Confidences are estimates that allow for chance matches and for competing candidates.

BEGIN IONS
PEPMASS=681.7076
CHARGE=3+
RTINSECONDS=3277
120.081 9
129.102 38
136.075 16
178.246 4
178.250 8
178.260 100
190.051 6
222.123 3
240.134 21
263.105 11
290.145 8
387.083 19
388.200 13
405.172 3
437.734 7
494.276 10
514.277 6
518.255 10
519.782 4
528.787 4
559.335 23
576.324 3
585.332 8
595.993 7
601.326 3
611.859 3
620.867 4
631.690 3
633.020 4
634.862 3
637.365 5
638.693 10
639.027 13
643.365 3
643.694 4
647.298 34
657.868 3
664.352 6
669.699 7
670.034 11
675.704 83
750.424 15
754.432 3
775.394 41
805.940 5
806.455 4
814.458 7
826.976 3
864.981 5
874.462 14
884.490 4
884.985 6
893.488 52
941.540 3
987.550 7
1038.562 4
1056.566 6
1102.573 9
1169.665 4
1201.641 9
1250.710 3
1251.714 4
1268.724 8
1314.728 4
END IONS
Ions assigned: y2 +RD = 290.145, y3 +D = 405.172, y4 +L = 518.255, y5 +E = 647.298, y6 +K = 775.394, y6²⁺ = 388.200, y7 +V = 874.462, y7²⁺ = 437.734, y8 +L = 987.550, y8²⁺ = 494.276, y9 +D = 1102.573, y10 +V = 1201.641, y10²⁺ = 601.326, y11 +I = 1314.728, y11²⁺ = 657.868, y13²⁺ +GK = 750.424, y14²⁺ +Q = 814.458, y15²⁺ +T = 864.981, y16²⁺ +G = 893.488, y16³⁺ = 595.993, y17³⁺ +K = 638.693, b9 = 941.540, b10 +D = 1056.566, b10²⁺ = 528.787, b11²⁺ +L = 585.332, b12 +V = 1268.724, b12²⁺ = 634.862, y14-NH3²⁺ = 805.940, y16-H2O²⁺ = 884.490, y16-NH3²⁺ = 884.985, b2-H2O = 240.134, b10-H2O = 1038.562, b10-H2O²⁺ = 519.782, b11-H2O²⁺ = 576.324, b12-H2O = 1250.710, b14-H2O²⁺ = 754.432, p-H2O³⁺ = 675.704, y17³⁺ 13C = 639.027, b12-H2O 13C = 1251.714
Peptide candidates:
1) EKGTQGKIVDLVKELDRD (confident, 99%)
Modified residues: none
Formula: C87H151N25O31
Calculated monoisotopic mass: 2042.1008 Da
Precursor error: +0.1 ppm
Bonds covered: 15 of 17
Order not fixed by the main ion series: G6-K7, R17-D18

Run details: Origin (species): Homo sapiens. Immunopeptidomics atlas of medulloblastoma: HLA class I and class II peptides were immunoprecipitated from tumors of patients and sequenced by LC-MS/MS to find tumor-associated antigens, compared against a benign immunopeptidome database and integrated with transcriptomic and epigenetic data. Each tumor gives HLA class I and, for some, class II eluates, often with repeated injections. Conditions of this sample: material: brain tumor tissue; clinical group: medulloblastoma; extract: HLA class II immunoprecipitation (Tü39 and L243). Undigested sample; no protease applied. Peptides were fragmented with HCD and the spectra were recorded on Orbitrap Fusion Lumos.